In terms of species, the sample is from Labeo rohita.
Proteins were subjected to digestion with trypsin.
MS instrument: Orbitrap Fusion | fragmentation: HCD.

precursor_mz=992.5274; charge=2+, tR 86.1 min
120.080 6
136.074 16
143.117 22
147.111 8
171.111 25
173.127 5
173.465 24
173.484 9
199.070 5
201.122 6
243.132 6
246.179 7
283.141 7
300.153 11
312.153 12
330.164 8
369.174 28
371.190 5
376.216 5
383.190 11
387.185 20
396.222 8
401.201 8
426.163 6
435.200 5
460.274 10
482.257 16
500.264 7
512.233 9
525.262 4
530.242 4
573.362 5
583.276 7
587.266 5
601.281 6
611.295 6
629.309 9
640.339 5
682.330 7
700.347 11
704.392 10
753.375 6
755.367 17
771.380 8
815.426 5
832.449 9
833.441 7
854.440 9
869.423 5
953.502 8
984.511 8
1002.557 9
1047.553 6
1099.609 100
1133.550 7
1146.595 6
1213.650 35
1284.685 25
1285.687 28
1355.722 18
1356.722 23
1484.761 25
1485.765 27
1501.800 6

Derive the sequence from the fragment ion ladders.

The 2+ precursor ion, m/z 992.5274, has neutral mass 1983.040 Da.

y series, read from the C-terminus, starting from water plus a proton (19.018):
y1 147.111: +128.093 = K
y2 246.179: +99.068 = V
y4 460.274: +214.095 = possibly D + V (order not shown)
y5 573.362: +113.088 = L/I
y6 704.392: +131.030 = M
y7 832.449: +128.057 = Q
y9 1002.557: +170.108 = possibly A + V, or G + L/I (order not shown)
y10 1099.609: +97.052 = P
y11 1213.650: +114.041 = N
y12 1284.685: +71.035 = A
y13 1355.722: +71.037 = A
y14 1484.761: +129.039 = E
Remaining mass between the last y ion and MH+: 499.29 = a gap, left open

b ions, from the N-terminus, starting at a proton (1.007):
b2 171.111: +170.104 = possibly A + V, or G + L/I (order not shown)
b3 300.153: +129.042 = E
b4 387.185: +87.032 = S
b5 500.264: +113.079 = L/I
b6 629.309: +129.045 = E
b7 700.347: +71.038 = A
b8 771.380: +71.033 = A

Putting the steps together: <gap 170.104>ESLEAANP<gap 170.108>QML<gap 214.095>VK. This is not a full sequence. L stands for leucine or isoleucine, which have the same mass.

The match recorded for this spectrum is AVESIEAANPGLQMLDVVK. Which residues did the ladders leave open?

170.104: AV, 170.106 by calculation
170.108: GL, 170.106 by calculation
214.095: DV, 214.095 by calculation
Total: 1983.035 Da calculated, 1983.040 Da from the precursor.

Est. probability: 99%
Peak identities:
a2: 143.117
y1: 147.111
b2: 171.111
internal-SI-CO: 173.127
internal-SI: 201.122
internal-IE: 243.132
y2: 246.179
b3: 300.153
internal-ESI-H2O: 312.153
internal-ESI: 330.164
b4-H2O: 369.174
b4: 387.185
internal-PGLQ: 396.222
internal-SIEA: 401.201
y4: 460.274
b5-H2O: 482.257
b5: 500.264
y5: 573.362
b6-H2O: 611.295
b6: 629.309
internal-PGLQML: 640.339
b7-H2O: 682.330
b7: 700.347
y6: 704.392
b8-H2O: 753.375
b8: 771.380
y7-NH3: 815.426
y7: 832.449
y9: 1002.557
y10: 1099.609
y11: 1213.650
y12: 1284.685
y12 M+1: 1285.687
y13: 1355.722
y13 M+1: 1356.722
y14: 1484.761
y14 M+1: 1485.765